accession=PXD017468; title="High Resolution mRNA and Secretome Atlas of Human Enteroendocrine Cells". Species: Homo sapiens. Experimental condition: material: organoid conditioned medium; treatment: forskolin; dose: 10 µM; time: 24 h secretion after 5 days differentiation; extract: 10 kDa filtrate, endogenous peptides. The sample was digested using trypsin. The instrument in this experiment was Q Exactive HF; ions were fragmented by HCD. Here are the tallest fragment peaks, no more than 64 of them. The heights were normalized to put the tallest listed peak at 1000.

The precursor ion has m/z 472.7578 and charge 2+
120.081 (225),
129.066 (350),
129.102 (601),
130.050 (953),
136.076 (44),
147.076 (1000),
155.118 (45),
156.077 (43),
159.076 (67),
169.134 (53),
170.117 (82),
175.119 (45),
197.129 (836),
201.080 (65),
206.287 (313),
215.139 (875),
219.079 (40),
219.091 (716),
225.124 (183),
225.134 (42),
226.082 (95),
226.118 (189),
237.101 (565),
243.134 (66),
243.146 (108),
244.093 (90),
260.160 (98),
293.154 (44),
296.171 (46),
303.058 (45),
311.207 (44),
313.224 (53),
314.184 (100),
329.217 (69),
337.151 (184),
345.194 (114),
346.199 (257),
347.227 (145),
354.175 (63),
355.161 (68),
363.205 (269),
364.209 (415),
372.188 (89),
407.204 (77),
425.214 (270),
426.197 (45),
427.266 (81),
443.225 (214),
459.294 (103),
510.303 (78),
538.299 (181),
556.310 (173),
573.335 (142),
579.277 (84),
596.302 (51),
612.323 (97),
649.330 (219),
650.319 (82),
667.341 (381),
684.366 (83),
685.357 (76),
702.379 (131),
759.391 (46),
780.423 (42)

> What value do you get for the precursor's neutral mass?
A neutral mass of 943.501 Da follows from (m/z − 1.00728) × 2.

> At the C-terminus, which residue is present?
It is glutamine (Q).

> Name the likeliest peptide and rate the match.
EIENKAIQ (prob. 0.99)

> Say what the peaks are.
129.066 y1-H2O, 130.050 y1-NH3, 147.076 y1, 215.139 a2, 225.124 b2-H2O, 243.134 b2, 260.160 y2, 313.224 internal KAI, 314.184 internal NKA, 354.175 internal ENK-H2O, 372.188 internal ENK, 427.266 internal NKAI, 443.225 internal ENKA, 459.294 y4, 556.310 y5-NH3, 573.335 y5, 596.302 b5-H2O, 667.341 b6-H2O, 684.366 y6-H2O, 685.357 b6, 702.379 y6, 780.423 b7-H2O

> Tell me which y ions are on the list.
y1, y2, y4, y5 and y6.

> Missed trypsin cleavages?
1 missed, following K5.